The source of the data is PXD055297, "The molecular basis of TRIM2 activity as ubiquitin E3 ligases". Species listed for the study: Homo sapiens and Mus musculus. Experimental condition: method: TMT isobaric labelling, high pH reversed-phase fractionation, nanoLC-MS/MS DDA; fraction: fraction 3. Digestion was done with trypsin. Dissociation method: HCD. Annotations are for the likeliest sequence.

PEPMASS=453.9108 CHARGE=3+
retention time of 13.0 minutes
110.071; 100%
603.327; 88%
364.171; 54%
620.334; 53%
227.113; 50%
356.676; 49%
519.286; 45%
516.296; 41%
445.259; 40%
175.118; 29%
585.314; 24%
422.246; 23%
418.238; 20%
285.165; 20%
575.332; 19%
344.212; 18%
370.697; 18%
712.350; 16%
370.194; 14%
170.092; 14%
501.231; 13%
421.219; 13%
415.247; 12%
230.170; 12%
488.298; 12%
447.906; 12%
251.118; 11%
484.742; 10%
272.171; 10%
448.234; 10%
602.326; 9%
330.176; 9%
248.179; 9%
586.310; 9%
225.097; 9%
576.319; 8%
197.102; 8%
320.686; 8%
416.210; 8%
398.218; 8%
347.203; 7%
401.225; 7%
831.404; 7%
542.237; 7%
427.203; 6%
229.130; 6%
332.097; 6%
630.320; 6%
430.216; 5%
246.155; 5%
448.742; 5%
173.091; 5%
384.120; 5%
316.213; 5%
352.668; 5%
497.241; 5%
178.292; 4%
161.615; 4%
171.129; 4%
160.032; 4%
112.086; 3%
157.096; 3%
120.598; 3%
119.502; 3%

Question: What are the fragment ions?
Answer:
175.118,y1+ +R
246.155,y2+ +A
347.203,y3+ +T
418.238,y4+ +A
519.286,y5+ +T
620.334,y6+ +T
344.212,b1+ +(+229.16)-N
445.259,b2+ +T
516.296,b3+ +A
603.327,b4+ +S
370.697,b5++ +H
421.219,b6++ +T
229.130,y2-NH3+
330.176,y3-NH3+
602.326,y6-H2O+
370.194,y7-H2O++
585.314,b4-H2O+
316.213,a1+
488.298,a3+
575.332,a4+
447.906,p-H2O+++
448.234,p-NH3+++
173.091,TA internal
197.102,SH-CO internal
225.097,SH internal
110.071,imm H
112.086,imm R-NH3
230.170,intact tag

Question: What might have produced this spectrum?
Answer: (+229.16)-NTASHTTATAR, probability 0.99

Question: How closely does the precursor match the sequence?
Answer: Theoretical m/z 453.9108; mass error 0.0 ppm.

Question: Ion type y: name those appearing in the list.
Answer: y1, y2, y3, y4, y5 and y6.

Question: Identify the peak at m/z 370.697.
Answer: Assignment for m/z 370.697: b5++, i.e. the first 5 residues (NTASH), charge 2+.